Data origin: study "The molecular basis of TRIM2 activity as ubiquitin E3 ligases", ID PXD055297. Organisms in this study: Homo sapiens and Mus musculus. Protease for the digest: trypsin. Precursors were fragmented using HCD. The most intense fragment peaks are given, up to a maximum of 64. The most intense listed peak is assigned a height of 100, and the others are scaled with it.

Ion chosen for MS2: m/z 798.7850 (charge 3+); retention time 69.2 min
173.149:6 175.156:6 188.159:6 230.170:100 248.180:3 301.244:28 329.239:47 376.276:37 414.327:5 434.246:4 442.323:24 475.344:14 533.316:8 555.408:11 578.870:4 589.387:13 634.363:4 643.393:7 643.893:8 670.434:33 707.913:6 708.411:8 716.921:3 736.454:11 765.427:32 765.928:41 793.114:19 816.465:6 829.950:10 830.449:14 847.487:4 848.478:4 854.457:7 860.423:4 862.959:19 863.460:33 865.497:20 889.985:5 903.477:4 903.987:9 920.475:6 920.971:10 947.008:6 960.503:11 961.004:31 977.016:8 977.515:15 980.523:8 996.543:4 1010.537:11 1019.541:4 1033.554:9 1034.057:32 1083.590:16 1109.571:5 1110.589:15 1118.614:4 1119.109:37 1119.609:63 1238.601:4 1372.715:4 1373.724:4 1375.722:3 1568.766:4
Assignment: [+229.1629]-VILDEK[+229.1629]EEDEFNVK[+229.1629]
Conf.: firm
Runners-up: none in contention
Modifications: a TMT 6/10/11-plex tag on the N-terminus, a TMT 6/10/11-plex tag on K6 and a TMT 6/10/11-plex tag on K14
Elemental formula: C99[13C]12H179N20[15N]3O34
Monoisotopic mass: 2393.3298 Da
Error: +1.4 ppm
Explained intensity: 68%
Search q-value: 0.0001
Measured neutral mass: 2393.333 Da
Fragment assignments: 230.170 (tag ion), 301.244 (a1+), 329.239 (b1+), 376.276 (y1+), 414.327 (a2+), 442.323 (b2+), 475.344 (y2+), 555.408 (b3+), 578.870 (b6++), 589.387 (y3+), 643.393 (b7++), 643.893 (b7++ 13C), 670.434 (b4+), 707.913 (b8++), 708.411 (b8++ 13C), 736.454 (y4+), 765.427 (b9++), 765.928 (b9++ 13C), 793.114 (precursor-NH3+++), 829.950 (b10++), 830.449 (b10++ 13C), 847.487 (y5-H2O+), 848.478 (y5-NH3+), 862.959 (y10++), 863.460 (y10++ 13C), 865.497 (y5+), 903.477 (b11++), 903.987 (b11++ 13C), 920.475 (y11++), 920.971 (y11++ 13C), 960.503 (b12++), 977.016 (y12++), 977.515 (y12++ 13C), 980.523 (y6+), 1033.554 (y13++), 1109.571 (y7+), 1238.601 (y8+)